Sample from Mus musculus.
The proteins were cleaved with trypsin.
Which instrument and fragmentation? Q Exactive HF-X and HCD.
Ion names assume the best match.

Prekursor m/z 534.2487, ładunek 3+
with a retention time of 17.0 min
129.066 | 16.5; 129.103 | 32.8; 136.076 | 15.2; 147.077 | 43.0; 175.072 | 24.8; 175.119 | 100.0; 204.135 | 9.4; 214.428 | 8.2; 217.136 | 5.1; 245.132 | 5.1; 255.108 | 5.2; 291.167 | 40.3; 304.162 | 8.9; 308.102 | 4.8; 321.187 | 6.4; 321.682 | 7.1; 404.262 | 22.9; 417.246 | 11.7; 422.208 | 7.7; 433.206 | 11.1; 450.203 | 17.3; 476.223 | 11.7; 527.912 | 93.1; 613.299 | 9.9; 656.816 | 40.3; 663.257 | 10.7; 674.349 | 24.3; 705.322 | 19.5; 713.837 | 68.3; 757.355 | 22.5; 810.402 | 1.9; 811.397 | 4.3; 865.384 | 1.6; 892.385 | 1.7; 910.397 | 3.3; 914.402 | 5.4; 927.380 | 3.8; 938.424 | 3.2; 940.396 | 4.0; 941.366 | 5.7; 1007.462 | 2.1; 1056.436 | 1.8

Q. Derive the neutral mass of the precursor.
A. Result 1599.724 Da; calc: (m/z − 1.00728) × 3.

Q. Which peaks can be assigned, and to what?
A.
175.119,y_1
304.162,y_2
417.246,y_3
674.349,y_5
613.299,y_9^2+
656.816,y_10^2+
713.837,y_11^2+
757.355,y_12^2+
175.072,b_2
1056.436,b_9
705.322,y_11-17^2+
147.077,a_2

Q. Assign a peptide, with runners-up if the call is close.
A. SSNSEREHEQIER, almost certain, 99%

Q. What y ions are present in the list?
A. y1, y2, y3, y5, y9, y10, y11 and y12.

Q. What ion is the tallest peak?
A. m/z 175.119 represents y_1, namely the last residue (R), charge 1+.

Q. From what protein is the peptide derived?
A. Bromodomain-containing protein 7 (Brd7, O88665), residues 308 to 320.